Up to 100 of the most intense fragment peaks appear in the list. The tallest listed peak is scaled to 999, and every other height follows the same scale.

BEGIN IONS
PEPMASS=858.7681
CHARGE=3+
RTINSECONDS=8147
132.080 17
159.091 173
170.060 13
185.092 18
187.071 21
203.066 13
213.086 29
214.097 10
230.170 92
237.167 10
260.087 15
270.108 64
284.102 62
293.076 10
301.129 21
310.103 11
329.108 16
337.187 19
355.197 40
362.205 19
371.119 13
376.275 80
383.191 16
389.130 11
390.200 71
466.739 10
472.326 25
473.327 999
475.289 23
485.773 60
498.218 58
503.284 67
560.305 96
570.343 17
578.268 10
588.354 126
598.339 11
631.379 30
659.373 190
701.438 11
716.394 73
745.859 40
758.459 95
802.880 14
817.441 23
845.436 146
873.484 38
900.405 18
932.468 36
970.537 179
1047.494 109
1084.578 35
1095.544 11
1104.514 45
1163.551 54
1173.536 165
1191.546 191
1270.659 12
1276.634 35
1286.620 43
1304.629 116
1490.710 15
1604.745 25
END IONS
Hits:
#1 (tmt)-C(cam)IGVGESDGSIWNPDGIDPK(tmt)	0.99
Molecular formula: C106[13C]8H178N26[15N]2O37S
Error: -0.5 ppm
Explained intensity: 91%
Bond coverage: 19 of 19
From protein: Glutamate dehydrogenase 1, mitochondrial (GLUD1, A0ABI7WMV6)
Organism: Felis catus
Residues whose order the peaks leave open: none
Ions assigned:
- 473.327: y2
- 1191.546: b10
- 659.373: b4
- 970.537: y7
- 159.091: imm. W
- 1173.536: b10-H2O
- 845.436: b6
- 588.354: y3
- 1304.629: b11
- 1047.494: b8
- 560.305: b3
- 758.459: y5
- 230.170: intact tag
- 376.275: y1
- 716.394: b5
- 390.200: b1
- 503.284: b2
- 270.108: internal PDG
- 485.773: y7++
- 498.218: internal PDGID
- 1163.551: a10
- 1104.514: b9
- 1286.620: b11-H2O
- 873.484: y6
- 932.468: b7
- 1084.578: y8
- 1276.634: a11
- 631.379: a4
- 213.086: internal PD
- 1604.745: b13
- 817.441: a6
- 475.289: a2
- 301.129: internal WN
- 187.071: internal GE
- 362.205: a1
- 185.092: internal PD-CO
- 570.343: y3-H2O
- 383.191: internal PDGI
- 1490.710: b12
- 260.087: internal SDG
- 203.066: internal SD
- 1270.659: y9
- 701.438: y4
- 389.130: internal GESD
- 237.167: y2++

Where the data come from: organism=Felis catus. Experimental condition: material: kidney cortex. Protease: trypsin. The instrument used was Orbitrap Fusion Lumos.